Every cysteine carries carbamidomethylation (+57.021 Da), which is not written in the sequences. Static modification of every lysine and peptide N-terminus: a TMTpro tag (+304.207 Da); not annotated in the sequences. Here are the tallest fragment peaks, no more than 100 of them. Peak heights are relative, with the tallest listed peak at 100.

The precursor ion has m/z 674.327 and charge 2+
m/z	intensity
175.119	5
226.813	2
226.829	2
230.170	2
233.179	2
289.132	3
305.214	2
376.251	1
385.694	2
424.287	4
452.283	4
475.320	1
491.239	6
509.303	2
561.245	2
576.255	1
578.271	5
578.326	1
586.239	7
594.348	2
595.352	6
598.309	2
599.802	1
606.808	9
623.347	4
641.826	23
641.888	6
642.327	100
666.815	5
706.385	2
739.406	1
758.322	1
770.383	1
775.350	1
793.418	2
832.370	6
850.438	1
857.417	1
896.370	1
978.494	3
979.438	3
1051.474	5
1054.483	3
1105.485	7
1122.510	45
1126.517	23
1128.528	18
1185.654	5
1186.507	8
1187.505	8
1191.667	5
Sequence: FGNM(+15.99)SGQMR, probability 90%
Mods: oxidation on M4
Intensity explained: 44%
Cleavages seen: 6 of 8
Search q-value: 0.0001
Neutral mass: 1346.639 Da
Residues the ladder does not order: G6-M8
Matched peaks:
175.12: y1
491.24: y4
578.27: y5
896.37: y8
452.28: b1
509.30: b2
623.35: b3
770.38: b4
857.42: b5
289.13: y2-NH3
561.25: y5-NH3
775.35: y7-CH4SO
832.37: y8-CH4SO
706.39: b4-CH4SO
793.42: b5-CH4SO
850.44: b6-CH4SO
978.49: b7-CH4SO
424.29: a1
595.35: a3
642.33: prec-CH4SO++
305.21: whole tag

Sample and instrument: The proteins had been digested by trypsin. The mass spectrometer used for acquisition was Orbitrap Fusion Lumos.